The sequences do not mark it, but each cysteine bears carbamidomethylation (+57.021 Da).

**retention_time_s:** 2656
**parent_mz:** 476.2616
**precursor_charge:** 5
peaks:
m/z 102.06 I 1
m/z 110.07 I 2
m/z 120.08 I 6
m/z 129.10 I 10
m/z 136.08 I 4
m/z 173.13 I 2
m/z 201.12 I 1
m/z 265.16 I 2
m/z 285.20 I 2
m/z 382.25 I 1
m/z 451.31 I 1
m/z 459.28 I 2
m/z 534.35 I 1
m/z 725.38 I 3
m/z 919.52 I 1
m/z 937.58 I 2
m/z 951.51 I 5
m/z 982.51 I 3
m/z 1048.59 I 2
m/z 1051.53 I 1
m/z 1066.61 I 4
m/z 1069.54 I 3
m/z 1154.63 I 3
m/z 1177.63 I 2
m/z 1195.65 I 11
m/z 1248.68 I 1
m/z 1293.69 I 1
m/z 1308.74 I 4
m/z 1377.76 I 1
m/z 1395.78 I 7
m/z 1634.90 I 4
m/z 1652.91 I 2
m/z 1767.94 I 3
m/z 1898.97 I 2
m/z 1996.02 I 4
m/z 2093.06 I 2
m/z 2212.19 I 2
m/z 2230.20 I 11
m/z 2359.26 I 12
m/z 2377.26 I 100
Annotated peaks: 102.06 imm E, 120.08 imm F, 285.20 b2, 382.25 b3, 725.38 b6, 937.58 y7, 982.51 b8, 1048.59 y8-H2O, 1051.53 b9-H2O, 1066.61 y8, 1069.54 b9, 1177.63 y9-H2O, 1195.65 y9, 1308.74 y10, 1377.76 y11-H2O, 1395.78 y11, 1634.90 y13-H2O, 1652.91 y13, 1767.94 y14, 1898.97 y15, 1996.02 y16, 2093.06 y17, 2212.19 b18, 2377.26 precursor
Rank 1: RKPPMDEKSLEEARKIFRF (0.99)
Molecular formula: C106H173N31O29S
Monoisotopic mass: 2376.2736 Da
Precursor mass error: -0.8 ppm
Bonds covered: 11 of 18
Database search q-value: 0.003
Precursor neutral mass: 2376.272 Da

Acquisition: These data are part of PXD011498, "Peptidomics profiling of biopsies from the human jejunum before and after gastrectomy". Sample species: Homo sapiens. Enzyme: none (no digestion step). Instrument = Q Exactive.